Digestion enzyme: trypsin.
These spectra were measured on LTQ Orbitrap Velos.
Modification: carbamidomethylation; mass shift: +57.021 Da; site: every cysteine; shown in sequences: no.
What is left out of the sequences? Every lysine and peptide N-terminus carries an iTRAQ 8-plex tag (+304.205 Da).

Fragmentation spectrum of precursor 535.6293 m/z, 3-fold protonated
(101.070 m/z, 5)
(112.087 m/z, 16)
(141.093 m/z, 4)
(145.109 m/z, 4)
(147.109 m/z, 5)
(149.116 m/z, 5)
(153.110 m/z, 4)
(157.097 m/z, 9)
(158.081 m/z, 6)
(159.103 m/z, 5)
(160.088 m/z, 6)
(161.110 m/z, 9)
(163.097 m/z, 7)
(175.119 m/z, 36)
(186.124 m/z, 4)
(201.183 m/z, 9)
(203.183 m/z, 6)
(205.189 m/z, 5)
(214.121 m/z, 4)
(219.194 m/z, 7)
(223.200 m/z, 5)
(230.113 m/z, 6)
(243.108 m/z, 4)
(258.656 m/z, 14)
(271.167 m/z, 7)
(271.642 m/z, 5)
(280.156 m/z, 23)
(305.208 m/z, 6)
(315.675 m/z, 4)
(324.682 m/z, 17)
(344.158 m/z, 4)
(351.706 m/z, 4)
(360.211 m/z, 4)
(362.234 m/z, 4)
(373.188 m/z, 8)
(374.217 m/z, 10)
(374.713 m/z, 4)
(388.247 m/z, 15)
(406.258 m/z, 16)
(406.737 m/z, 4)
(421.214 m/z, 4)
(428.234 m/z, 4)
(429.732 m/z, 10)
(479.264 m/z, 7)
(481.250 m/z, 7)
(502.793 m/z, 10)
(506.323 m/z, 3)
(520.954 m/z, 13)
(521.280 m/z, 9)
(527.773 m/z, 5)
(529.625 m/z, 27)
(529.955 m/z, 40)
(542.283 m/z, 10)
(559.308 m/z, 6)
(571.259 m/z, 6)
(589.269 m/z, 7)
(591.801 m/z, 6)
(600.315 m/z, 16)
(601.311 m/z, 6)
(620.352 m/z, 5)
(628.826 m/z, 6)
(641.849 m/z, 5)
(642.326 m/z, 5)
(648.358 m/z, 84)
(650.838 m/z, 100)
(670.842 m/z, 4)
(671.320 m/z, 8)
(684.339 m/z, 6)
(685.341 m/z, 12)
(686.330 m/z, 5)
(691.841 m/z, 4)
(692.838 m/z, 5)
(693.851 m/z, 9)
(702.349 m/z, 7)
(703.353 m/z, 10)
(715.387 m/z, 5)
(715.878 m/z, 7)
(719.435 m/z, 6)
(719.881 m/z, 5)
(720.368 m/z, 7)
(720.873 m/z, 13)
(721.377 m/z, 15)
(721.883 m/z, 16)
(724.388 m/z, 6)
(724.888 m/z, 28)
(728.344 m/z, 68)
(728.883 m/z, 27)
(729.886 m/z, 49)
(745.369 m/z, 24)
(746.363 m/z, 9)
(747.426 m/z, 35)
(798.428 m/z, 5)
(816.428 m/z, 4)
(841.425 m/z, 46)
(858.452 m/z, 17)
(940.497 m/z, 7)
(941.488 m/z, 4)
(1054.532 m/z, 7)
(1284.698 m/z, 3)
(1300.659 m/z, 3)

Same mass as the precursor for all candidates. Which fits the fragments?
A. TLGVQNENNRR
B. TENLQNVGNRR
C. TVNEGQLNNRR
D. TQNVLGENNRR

D fits best. b and y ions that find a matching peak: 6 for A, 5 for B, 6 for C and 13 for D.

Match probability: 99%
Peak labels:
| m/z | ion |
|---|---|
| 101.070 | immonium Q |
| 112.087 | immonium R-NH3 |
| 175.119 | y1+ |
| 243.108 | internal QN |
| 271.642 | y4-NH3++ |
| 280.156 | y4++ |
| 373.188 | y6++ |
| 406.258 | b1+ |
| 421.214 | y7-NH3++ |
| 428.234 | y3-NH3+ |
| 429.732 | y7++ |
| 479.264 | y8++ |
| 506.323 | a2+ |
| 527.773 | y9-NH3++ |
| 529.625 | parent-H2O+++ |
| 529.955 | parent-NH3+++ |
| 542.283 | y4-NH3+ |
| 559.308 | y4+ |
| 591.801 | y10-NH3++ |
| 600.315 | y10++ |
| 648.358 | b3+ |
| 671.320 | y5-NH3+ |
| 715.878 | b10++ |
| 719.435 | a4+ |
| 728.344 | y6-NH3+ |
| 745.369 | y6+ |
| 747.426 | b4+ |
| 841.425 | y7-NH3+ |
| 858.452 | y7+ |
| 940.497 | y8-NH3+ |
| 1054.532 | y9-NH3+ |